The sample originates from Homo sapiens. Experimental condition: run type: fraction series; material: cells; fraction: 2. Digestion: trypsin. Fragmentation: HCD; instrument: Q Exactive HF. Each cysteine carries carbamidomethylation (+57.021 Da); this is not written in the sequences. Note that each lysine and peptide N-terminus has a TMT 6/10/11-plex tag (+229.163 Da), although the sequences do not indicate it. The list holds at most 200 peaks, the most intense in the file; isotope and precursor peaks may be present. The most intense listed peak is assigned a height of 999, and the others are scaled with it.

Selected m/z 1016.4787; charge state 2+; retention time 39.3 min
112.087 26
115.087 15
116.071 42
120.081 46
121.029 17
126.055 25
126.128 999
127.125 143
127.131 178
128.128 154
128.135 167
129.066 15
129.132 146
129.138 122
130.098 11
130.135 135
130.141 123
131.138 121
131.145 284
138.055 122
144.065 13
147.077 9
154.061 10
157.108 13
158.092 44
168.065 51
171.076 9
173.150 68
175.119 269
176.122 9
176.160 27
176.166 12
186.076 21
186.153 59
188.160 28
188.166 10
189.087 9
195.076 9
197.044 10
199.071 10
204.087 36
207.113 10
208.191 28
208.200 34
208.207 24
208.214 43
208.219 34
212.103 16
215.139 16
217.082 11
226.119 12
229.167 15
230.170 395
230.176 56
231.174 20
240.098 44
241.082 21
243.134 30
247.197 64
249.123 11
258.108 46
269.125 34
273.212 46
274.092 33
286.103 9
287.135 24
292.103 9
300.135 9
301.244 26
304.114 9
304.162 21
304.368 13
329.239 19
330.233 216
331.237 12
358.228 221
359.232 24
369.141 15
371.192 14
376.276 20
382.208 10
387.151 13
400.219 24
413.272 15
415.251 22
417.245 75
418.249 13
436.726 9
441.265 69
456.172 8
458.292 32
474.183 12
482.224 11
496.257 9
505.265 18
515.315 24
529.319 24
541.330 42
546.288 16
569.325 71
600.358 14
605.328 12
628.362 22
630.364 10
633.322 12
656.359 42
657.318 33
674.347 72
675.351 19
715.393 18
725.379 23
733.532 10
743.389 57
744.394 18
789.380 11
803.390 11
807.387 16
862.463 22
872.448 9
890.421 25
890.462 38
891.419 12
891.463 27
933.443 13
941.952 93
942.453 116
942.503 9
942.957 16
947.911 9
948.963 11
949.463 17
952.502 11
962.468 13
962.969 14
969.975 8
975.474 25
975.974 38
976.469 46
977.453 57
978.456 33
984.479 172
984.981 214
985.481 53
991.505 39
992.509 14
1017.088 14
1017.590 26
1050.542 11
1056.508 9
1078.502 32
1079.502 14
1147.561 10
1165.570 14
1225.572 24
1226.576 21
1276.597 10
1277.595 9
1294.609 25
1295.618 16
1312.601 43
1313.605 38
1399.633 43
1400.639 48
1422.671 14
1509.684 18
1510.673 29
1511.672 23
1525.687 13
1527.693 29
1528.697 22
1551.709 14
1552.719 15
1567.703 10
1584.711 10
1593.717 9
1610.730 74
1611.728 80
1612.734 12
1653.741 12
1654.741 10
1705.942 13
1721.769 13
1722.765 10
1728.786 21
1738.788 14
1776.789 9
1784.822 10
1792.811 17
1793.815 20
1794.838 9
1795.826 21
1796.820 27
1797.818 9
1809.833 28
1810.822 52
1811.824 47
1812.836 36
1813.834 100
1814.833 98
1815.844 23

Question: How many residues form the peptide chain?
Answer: 15 residues in total.

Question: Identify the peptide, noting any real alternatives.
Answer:
* QM(ox)QSSFTSSEQELER [secure, 99%]

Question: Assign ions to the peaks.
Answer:
imm. R-NH3: 112.09
imm. F: 120.08
tag reporter: 126.13
tag reporter: 127.13
tag reporter: 127.13
tag reporter: 128.13
tag reporter: 128.14
tag reporter: 129.13
tag reporter: 129.14
tag reporter: 130.14
tag reporter: 130.14
tag reporter: 131.14
tag reporter: 131.15
y1-H2O: 157.11
y1-NH3: 158.09
y1: 175.12
y1 iso1: 176.12
whole tag: 230.17
whole tag iso1: 231.17
int(SSE-H2O): 286.10
y2-NH3: 287.14
int(SSE): 304.11
y2: 304.16
a1: 330.23
a1 iso1: 331.24
b1: 358.23
b1 iso1: 359.23
int(EQE-H2O): 369.14
int(QEL): 371.19
int(EQE): 387.15
y3-NH3: 400.22
y3: 417.25
y3 iso1: 418.25
b2-CH4SO: 441.27
int(SEQE): 474.18
b2: 505.27
y4: 546.29
b3-CH4SO: 569.33
a3: 605.33
b3: 633.32
b4-CH4SO: 656.36
y5-NH3: 657.32
y5: 674.35
y5 iso1: 675.35
b5-CH4SO: 743.39
b5-CH4SO iso1: 744.39
b5-H2O: 789.38
y6: 803.39
b5: 807.39
y7: 890.42
b6-CH4SO: 890.46
y7 iso1: 891.42
b6-CH4SO iso1: 891.46
y8: 977.45
y8 iso1: 978.46
p-CH4SO 2+: 984.48
p-CH4SO 2+ iso1: 984.98
p-CH4SO 2+ iso2: 985.48
b7-CH4SO: 991.51
b7-CH4SO iso1: 992.51
y9: 1078.50
y9 iso1: 1079.50
b9-CH4SO: 1165.57
y10: 1225.57
y10 iso1: 1226.58
b10-CH4SO: 1294.61
b10-CH4SO iso1: 1295.62
y11: 1312.60
y11 iso1: 1313.61
y12: 1399.63
y12 iso1: 1400.64
b11-CH4SO: 1422.67
y13-H2O: 1509.68
y13-NH3: 1510.67
y13-NH3 iso1: 1511.67
y13: 1527.69
y13 iso1: 1528.70
b12-CH4SO: 1551.71
b12-CH4SO iso1: 1552.72
y14-CH4SO: 1610.73
y14-CH4SO iso1: 1611.73
y14-CH4SO iso2: 1612.73
b13: 1728.79

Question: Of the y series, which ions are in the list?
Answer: y1, y2, y3, y4, y5, y6, y7, y8, y9, y10, y11, y12 and y13.

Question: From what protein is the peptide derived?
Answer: Kinectin (KTN1, Q86UP2), residues 1177 to 1191.